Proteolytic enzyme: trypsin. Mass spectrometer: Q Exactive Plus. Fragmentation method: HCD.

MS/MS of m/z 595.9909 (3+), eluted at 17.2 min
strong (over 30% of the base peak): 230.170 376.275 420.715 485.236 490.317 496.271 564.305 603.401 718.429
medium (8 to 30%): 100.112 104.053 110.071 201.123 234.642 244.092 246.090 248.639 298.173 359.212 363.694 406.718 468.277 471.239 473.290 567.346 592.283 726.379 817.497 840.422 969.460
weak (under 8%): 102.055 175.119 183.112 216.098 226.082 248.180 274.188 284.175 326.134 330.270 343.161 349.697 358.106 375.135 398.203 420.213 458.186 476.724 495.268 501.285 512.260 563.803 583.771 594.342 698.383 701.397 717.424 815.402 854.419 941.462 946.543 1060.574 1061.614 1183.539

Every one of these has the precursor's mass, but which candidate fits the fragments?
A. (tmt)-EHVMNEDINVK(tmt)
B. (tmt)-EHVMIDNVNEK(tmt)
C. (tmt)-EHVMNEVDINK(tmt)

C fits best. A count of matched b and y ions gives 14 for A, 9 for B and 18 for C.

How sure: secure
Fragment matches:
376.28  y1+
490.32  y2+
603.40  y3+
718.43  y4+
817.50  y5+
946.54  y6+
1060.57  y7+
359.21  b1+
496.27  b2+
248.64  b2++
298.17  b3++
726.38  b4+
363.69  b4++
840.42  b5+
420.72  b5++
969.46  b6+
485.24  b6++
592.28  b8++
473.29  y2-NH3+
701.40  y4-NH3+
476.72  b6-NH3++
583.77  b8-NH3++
468.28  a2+
567.35  a3+
698.38  a4+
216.10  NE-CO internal
226.08  NE-H2O internal
244.09  NE internal
246.09  MN internal
343.16  NEV internal
375.14  MNE internal
458.19  NEVD internal
102.06  Imm-E
104.05  Imm-M
110.07  Imm-H
230.17  whole tag